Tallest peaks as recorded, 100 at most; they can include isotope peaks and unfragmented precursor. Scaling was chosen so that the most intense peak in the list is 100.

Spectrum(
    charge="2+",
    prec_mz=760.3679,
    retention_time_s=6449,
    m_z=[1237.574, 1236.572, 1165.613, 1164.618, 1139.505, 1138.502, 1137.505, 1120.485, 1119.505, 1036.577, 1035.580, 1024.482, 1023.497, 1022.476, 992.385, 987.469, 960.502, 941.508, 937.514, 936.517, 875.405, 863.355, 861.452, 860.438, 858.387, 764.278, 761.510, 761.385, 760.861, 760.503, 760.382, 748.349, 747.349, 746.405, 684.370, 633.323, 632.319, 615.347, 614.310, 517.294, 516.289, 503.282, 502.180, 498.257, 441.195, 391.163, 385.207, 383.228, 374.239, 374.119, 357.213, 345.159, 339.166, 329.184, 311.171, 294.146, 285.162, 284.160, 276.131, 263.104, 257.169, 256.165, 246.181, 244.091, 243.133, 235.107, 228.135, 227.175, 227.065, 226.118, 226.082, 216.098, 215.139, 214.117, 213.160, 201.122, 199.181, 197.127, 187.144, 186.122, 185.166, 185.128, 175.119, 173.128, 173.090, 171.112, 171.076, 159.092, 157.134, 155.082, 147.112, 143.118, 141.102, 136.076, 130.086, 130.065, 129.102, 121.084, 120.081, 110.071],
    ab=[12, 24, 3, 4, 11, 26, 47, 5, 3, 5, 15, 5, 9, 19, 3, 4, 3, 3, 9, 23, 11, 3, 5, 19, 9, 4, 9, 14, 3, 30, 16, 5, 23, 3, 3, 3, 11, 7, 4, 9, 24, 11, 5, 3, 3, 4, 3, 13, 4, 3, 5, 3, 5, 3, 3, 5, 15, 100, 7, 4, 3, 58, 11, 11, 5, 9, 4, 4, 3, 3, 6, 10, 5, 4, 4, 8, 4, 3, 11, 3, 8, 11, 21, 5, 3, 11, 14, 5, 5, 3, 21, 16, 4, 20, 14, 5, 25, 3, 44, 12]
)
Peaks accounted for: Imm-F at 120.081 | Imm-F M+1 at 121.084 | y(1)-H2O at 129.102 | y(1)-NH3 at 130.086 | internal GL-CO at 143.118 | y(1) at 147.112 | b(2) at 171.076 | internal GL at 171.112 | internal LV-CO at 185.166 | internal LV at 213.160 | internal QD-CO at 216.098 | internal QV at 228.135 | internal DF-CO at 235.107 | internal QD at 244.091 | y(2) at 246.181 | a(3) at 256.165 | a(3) M+1 at 257.169 | internal DF at 263.104 | internal FQ at 276.131 | b(3) at 284.160 | b(3) M+1 at 285.162 | y(3)-NH3 at 357.213 | internal DEE at 374.119 | y(3) at 374.239 | b(4) at 383.228 | internal GLVD at 385.207 | internal DFQ at 391.163 | b(5) at 498.257 | internal QDEE at 502.180 | y(4) at 503.282 | y(5)-H2O at 614.310 | y(5) at 632.319 | y(5) M+1 at 633.323 | y(6) at 747.349 | y(6) M+1 at 748.349 | y(7)-NH3 at 858.387 | y(7) at 875.405 | y(8) at 1022.476 | y(9)-NH3 at 1120.485 | y(9) at 1137.505 | y(9) M+1 at 1138.502 | y(9) M+2 at 1139.505 | y(10) at 1236.572 | y(10) M+1 at 1237.574
Best match: (ac)-AGLVDFQDEEQVK
P(correct): 0.99
Mods: acetylation on the N-terminus; Precursor error: +0.7 ppm; Share of listed intensity explained: 61%; Cleavages seen: 11 of 12; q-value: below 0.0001; Organism: Mus musculus

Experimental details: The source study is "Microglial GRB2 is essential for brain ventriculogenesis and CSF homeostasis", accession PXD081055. The biological material was derived from Mus musculus. Experimental condition: material: whole brain; genotype: microglia-specific Grb2 knockout (Cx3cr1-Cre Grb2 fl/fl); health: hydrocephalus. The digest was prepared with trypsin. These are HCD spectra acquired on Q Exactive Plus.